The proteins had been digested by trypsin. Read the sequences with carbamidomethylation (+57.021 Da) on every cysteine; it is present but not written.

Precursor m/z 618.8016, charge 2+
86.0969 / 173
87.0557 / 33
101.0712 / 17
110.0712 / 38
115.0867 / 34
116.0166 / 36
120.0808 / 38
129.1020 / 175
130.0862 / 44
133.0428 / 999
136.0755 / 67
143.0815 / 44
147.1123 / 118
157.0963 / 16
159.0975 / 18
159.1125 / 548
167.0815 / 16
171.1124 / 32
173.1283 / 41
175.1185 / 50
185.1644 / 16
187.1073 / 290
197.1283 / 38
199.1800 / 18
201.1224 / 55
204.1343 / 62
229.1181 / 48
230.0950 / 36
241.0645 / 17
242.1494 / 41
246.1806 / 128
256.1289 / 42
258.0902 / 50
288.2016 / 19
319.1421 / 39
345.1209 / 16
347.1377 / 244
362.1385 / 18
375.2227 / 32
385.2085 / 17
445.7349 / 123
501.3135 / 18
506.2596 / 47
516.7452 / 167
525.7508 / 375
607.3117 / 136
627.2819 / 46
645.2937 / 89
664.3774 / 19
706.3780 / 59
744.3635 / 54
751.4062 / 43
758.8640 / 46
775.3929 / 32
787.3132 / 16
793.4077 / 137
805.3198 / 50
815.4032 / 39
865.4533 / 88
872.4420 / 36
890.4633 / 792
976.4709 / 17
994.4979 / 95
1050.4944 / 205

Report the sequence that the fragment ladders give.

Precursor record: m/z 618.8016 | charge 2+ | neutral mass 1235.589 Da.

y series, read from the C-terminus, starting from water plus a proton (19.018):
y1 147.1123: +128.0945 = K
y2 246.1806: +99.0683 = V
y3 375.2227: +129.0421 = E
y4 506.2596: +131.0369 = M
y5 607.3117: +101.0521 = T
y6 706.3780: +99.0663 = V
y7 793.4077: +87.0297 = S
y8 890.4633: +97.0556 = P
y9 1050.4944: +160.0311 = C(+57.02)
What remains between the final y ion and the whole peptide (MH+)? 186.10 = possibly S + V

b ions, from the N-terminus, starting at a proton (1.007):
b2 187.1073: +186.1000 = possibly S + V
b3 347.1377: +160.0304 = C(+57.02)

So far the sequence reads <gap 186.1000>CPSVTMEVK, with masses in place of the unread parts.

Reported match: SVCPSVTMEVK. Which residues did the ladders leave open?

186.1000 Da is SV, whose residues add up to 186.100.
Calculated mass 1235.589 Da; observed 1235.589 Da.

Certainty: 99%
Assignments: {"133.0428": "imm(C(cam))", "890.4633": "y8", "159.1125": "a2", "525.7508": "y9++", "187.1073": "b2", "347.1377": "b3", "1050.4944": "y9", "129.1020": "y1-H2O", "516.7452": "y9-H2O++", "793.4077": "y7", "607.3117": "y5", "246.1806": "y2", "445.7349": "y8++", "147.1123": "y1", "645.2937": "int. PSVTME", "706.3780": "y6", "201.1224": "int. VT", "258.0902": "int. CP", "229.1181": "int. EV", "506.2596": "y4", "130.0862": "y1-NH3", "173.1283": "int. VT-CO", "319.1421": "a3", "230.0950": "int. CP-CO", "375.2227": "y3", "775.3929": "y7-H2O", "362.1385": "int. TME", "385.2085": "int. PSVT", "345.1209": "int. CPS"}